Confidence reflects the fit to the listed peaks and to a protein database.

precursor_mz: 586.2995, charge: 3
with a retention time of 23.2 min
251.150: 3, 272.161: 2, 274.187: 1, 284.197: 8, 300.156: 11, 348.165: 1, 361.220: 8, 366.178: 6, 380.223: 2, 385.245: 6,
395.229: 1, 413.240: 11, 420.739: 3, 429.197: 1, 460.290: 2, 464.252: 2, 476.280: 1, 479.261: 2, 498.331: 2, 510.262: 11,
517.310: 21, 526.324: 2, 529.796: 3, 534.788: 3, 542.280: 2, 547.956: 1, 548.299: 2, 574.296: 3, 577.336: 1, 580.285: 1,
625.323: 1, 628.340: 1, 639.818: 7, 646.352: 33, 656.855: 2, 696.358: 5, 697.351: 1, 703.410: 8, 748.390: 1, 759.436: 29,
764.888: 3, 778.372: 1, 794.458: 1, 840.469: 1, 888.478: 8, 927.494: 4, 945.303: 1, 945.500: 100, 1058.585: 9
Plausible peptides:
1. DIHLMGYSHGGLITSR (fairly confident)
Mods: none; Mass error: +2.3 ppm; Share of listed intensity explained: 17%; Cleavages seen: 9 of 15; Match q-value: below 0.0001; Protein: DUF676 domain-containing protein (HNV28_29450, A0A7Y4IN98); Taxon: Myxococcus xanthus; Observed mass: 1755.877 Da; Residues the ladder does not order: G6-Y7, G10-L12, I13-R16
Peak assignments: 348.165: b3-H2O; 366.178: b3; 420.739: y8++; 464.252: y9++; 476.280: y4; 479.261: b4; 510.262: y14+++; 547.956: y15+++; 574.296: y11++; 639.818: y12++; 696.358: y13++; 703.410: y7; 764.888: y14++; 840.469: y8; 927.494: y9
Likely co-fragmented peptide: LLGEIEGVSVR, charge 2, m/z 586.34; its peaks: 274.187: y2; 284.197: b3; 361.220: y3; 413.240: b4; 460.290: y4; 517.310: y5; 526.324: b5; 646.352: y6; 759.436: y7; 888.478: y8; 945.500: y9; 1058.585: y10

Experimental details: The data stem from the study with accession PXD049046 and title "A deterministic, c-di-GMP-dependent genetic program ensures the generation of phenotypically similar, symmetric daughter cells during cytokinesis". Species sampled: Myxococcus xanthus. Conditions of this sample: material: cells; treatment: biotin 100 µM and cephalexin 35 µg/ml; time: 4 h; medium: 1% CTT liquid medium; extract: streptavidin enrichment of biotinylated proteins, on-bead tryptic digest. The digesting enzyme was trypsin. Tandem mass spectra were obtained on Orbitrap Exploris 480 by means of HCD fragmentation.